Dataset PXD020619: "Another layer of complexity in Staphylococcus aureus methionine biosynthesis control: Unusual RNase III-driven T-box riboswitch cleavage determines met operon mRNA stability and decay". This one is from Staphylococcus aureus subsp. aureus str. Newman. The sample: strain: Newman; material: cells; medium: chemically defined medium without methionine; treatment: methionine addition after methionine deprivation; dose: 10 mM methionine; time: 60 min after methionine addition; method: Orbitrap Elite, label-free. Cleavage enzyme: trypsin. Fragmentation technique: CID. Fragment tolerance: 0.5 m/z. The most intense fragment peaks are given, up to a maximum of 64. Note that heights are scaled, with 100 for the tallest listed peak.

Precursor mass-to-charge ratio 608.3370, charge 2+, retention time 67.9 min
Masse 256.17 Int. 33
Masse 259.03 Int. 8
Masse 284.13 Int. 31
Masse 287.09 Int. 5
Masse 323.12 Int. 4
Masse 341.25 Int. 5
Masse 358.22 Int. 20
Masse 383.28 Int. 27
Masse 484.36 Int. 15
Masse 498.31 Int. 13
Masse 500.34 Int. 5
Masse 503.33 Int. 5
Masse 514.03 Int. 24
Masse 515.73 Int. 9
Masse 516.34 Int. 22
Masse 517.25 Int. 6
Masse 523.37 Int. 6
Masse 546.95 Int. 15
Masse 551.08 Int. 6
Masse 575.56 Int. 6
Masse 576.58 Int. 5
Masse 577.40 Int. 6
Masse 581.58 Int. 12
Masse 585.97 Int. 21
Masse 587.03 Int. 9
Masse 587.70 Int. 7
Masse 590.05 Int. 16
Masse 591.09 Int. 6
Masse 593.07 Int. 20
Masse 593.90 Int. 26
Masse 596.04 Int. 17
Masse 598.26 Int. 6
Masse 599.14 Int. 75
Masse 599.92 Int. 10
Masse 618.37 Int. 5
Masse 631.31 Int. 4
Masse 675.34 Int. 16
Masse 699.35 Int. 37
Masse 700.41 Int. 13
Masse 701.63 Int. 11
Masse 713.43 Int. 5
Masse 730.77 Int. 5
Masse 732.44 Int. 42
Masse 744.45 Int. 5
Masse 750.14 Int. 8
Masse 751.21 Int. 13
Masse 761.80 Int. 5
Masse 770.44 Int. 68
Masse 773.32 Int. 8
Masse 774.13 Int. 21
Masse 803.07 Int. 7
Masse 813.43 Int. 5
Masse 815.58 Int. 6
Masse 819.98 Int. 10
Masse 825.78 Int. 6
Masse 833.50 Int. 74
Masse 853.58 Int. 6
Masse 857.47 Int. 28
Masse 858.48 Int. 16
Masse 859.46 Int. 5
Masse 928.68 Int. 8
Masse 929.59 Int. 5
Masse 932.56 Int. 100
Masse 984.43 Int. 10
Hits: {"[Carbamidomethyl]-ILVTGGDSAIGR": "65%"}
Assignments:
Masse 256.17 Int. 33 a2
Masse 259.03 Int. 8 unknown
Masse 284.13 Int. 31 b2
Masse 287.09 Int. 5 unknown
Masse 323.12 Int. 4 unknown
Masse 341.25 Int. 5 unknown
Masse 358.22 Int. 20 unknown
Masse 383.28 Int. 27 b3
Masse 484.36 Int. 15 b4
Masse 498.31 Int. 13 unknown
Masse 500.34 Int. 5 unknown
Masse 503.33 Int. 5 y5
Masse 514.03 Int. 24 unknown
Masse 515.73 Int. 9 unknown
Masse 516.34 Int. 22 unknown
Masse 517.25 Int. 6 unknown
Masse 523.37 Int. 6 b5-18
Masse 546.95 Int. 15 unknown
Masse 551.08 Int. 6 unknown
Masse 575.56 Int. 6 unknown
Masse 576.58 Int. 5 unknown
Masse 577.40 Int. 6 unknown
Masse 581.58 Int. 12 unknown
Masse 585.97 Int. 21 unknown
Masse 587.03 Int. 9 unknown
Masse 587.70 Int. 7 unknown
Masse 590.05 Int. 16 unknown
Masse 591.09 Int. 6 unknown
Masse 593.07 Int. 20 unknown
Masse 593.90 Int. 26 unknown
Masse 596.04 Int. 17 unknown
Masse 598.26 Int. 6 b6
Masse 599.14 Int. 75 prec-18^2+
Masse 599.92 Int. 10 unknown
Masse 618.37 Int. 5 y6
Masse 631.31 Int. 4 unknown
Masse 675.34 Int. 16 y7
Masse 699.35 Int. 37 unknown
Masse 700.41 Int. 13 unknown
Masse 701.63 Int. 11 unknown
Masse 713.43 Int. 5 b7
Masse 730.77 Int. 5 unknown
Masse 732.44 Int. 42 y8
Masse 744.45 Int. 5 unknown
Masse 750.14 Int. 8 unknown
Masse 751.21 Int. 13 unknown
Masse 761.80 Int. 5 unknown
Masse 770.44 Int. 68 unknown
Masse 773.32 Int. 8 unknown
Masse 774.13 Int. 21 unknown
Masse 803.07 Int. 7 unknown
Masse 813.43 Int. 5 unknown
Masse 815.58 Int. 6 y9-18
Masse 819.98 Int. 10 unknown
Masse 825.78 Int. 6 unknown
Masse 833.50 Int. 74 y9
Masse 853.58 Int. 6 b9-18
Masse 857.47 Int. 28 unknown
Masse 858.48 Int. 16 unknown
Masse 859.46 Int. 5 unknown
Masse 928.68 Int. 8 unknown
Masse 929.59 Int. 5 unknown
Masse 932.56 Int. 100 y10
Masse 984.43 Int. 10 b10